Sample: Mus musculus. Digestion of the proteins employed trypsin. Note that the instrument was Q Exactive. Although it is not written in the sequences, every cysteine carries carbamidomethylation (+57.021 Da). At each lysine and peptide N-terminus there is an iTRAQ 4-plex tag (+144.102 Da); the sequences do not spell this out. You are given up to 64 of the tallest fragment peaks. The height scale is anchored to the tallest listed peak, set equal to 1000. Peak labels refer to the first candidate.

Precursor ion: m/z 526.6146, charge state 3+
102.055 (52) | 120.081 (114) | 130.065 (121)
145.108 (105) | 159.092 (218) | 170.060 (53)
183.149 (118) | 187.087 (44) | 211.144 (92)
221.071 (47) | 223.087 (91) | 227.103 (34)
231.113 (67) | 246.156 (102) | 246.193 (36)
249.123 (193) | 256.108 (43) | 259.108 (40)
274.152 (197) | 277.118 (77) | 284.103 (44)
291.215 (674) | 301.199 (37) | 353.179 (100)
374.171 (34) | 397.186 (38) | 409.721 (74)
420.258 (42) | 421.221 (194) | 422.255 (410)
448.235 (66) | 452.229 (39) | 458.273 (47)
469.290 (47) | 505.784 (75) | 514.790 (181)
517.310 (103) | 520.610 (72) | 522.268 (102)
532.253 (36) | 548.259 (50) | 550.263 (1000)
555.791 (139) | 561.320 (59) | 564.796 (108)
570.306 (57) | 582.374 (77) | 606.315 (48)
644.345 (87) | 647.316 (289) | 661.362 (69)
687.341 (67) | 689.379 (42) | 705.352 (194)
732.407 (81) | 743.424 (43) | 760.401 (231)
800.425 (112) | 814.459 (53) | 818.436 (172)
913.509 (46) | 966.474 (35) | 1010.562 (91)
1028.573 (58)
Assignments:
  291.215 y(1)
  422.255 y(2)
  705.352 y(4)
  353.179 y(4)²⁺
  818.436 y(5)
  409.721 y(5)²⁺
  1028.573 y(7)
  514.790 y(7)²⁺
  274.152 b(1)
  421.221 b(2)
  550.263 b(3)
  647.316 b(4)
  760.401 b(5)
  687.341 y(4)-H2O
  570.306 y(8)-H2O²⁺
  532.253 b(3)-H2O
  246.156 a(1)
  522.268 a(3)
  732.407 a(5)
  520.610 precursor-H2O³⁺
  183.149 PL-CO internal
  211.144 PL internal
  227.103 EP internal
  249.123 FE-CO internal
  256.108 N(-nh3)W-CO internal
  259.108 FE-H2O internal
  277.118 FE internal
  284.103 N(-nh3)W internal
  374.171 FEP internal
  397.186 LN(-nh3)W internal
  102.055 imm(E)
  120.081 imm(F)
  159.092 imm(W)
  145.108 tag ion
Matches:
  EFEPLLN(-nh3)WMK	75%
Measured neutral mass: 1576.822 Da